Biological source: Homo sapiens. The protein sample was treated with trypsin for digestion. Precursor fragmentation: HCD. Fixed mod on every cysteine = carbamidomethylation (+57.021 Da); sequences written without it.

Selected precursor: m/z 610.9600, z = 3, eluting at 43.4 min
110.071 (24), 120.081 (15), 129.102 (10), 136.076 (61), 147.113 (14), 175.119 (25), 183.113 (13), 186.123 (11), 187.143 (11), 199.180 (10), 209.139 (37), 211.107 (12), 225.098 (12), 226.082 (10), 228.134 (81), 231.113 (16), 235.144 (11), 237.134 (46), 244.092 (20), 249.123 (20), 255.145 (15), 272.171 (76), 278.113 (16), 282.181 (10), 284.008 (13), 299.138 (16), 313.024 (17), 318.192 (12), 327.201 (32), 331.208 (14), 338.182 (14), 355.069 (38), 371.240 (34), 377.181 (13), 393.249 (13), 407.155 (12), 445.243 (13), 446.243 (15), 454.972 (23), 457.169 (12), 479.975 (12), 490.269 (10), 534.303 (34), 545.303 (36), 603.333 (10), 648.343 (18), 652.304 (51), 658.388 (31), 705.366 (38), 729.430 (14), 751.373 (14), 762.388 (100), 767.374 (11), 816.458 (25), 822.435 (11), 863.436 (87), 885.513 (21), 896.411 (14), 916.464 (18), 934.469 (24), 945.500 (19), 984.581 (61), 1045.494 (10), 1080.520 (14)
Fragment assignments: 136.076 is imm(Y), 175.119 is y1, 186.123 is y3²⁺, 211.107 is b2-NH3, 226.082 is internal NE-H2O, 228.134 is b2, 244.092 is internal NE, 255.145 is y2-NH3, 272.171 is y2, 278.113 is internal YN, 327.201 is b3, 371.240 is y3, 377.181 is internal NVY, 407.155 is internal YNE, 490.269 is b4, 534.303 is y4, 648.343 is y5, 705.366 is y6, 762.388 is y7, 767.374 is b6, 863.436 is y8, 896.411 is b7, 916.464 is y9-H2O, 934.469 is y9
Candidates:
#1 INVYYNEATGGNYVPR isolated at M+1 (confidence 0.70)
#2 INVYYN[Deamidated]EATGGNYVPR (confidence 0.20)
Deamidation and a 13C precursor both add about 1 Da.
From protein: Tubulin beta-4A chain (TUBB4A, P04350)
Species: Homo sapiens